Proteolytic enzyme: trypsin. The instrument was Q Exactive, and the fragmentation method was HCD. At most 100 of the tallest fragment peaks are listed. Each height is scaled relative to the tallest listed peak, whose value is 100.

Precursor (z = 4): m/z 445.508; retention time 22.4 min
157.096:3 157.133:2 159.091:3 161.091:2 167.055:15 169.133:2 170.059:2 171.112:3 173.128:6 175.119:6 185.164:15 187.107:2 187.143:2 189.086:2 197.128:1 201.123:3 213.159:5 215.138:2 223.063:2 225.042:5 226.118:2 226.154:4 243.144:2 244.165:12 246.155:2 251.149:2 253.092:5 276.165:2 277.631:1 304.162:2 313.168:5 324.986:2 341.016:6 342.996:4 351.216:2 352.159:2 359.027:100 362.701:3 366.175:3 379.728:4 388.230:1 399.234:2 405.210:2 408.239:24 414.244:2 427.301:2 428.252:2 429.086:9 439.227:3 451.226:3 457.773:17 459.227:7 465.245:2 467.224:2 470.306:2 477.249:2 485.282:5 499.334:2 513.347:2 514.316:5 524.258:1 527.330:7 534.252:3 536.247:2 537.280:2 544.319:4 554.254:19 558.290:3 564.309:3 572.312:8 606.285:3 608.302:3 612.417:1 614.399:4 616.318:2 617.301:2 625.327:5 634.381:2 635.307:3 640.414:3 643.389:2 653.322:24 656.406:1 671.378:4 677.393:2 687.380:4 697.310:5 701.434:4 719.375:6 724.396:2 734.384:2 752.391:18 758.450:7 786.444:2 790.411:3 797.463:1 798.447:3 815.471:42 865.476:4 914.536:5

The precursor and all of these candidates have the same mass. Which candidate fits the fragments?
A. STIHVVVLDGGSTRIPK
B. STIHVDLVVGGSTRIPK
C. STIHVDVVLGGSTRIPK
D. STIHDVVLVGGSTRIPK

Pick D, STIHDVVLVGGSTRIPK.

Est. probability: 99%
Matched peaks:
y8 815.471
b6 653.322
y8++ 408.239
b5 554.254
b7 752.391
y9++ 457.773
y2 244.165
y7 758.450
y9 914.536
y10++ 514.316
a6 625.327
y7++ 379.728
y2-H2O 226.154
b8 865.476
y6 701.434
y5 614.399
b6-H2O 635.307
b4 439.227
int(IHD) 366.175
y8-NH3 798.447
int(HDVV) 451.226
y6++ 351.216
b5-H2O 536.247
y8-H2O++ 399.234
b7-H2O 734.384
a2 161.091
int(HDV) 352.159
a7 724.396
int(IHDV) 465.245
y4 513.347
b2 189.086
int(TIHD) 467.224
y8-H2O 797.463
b5++ 277.631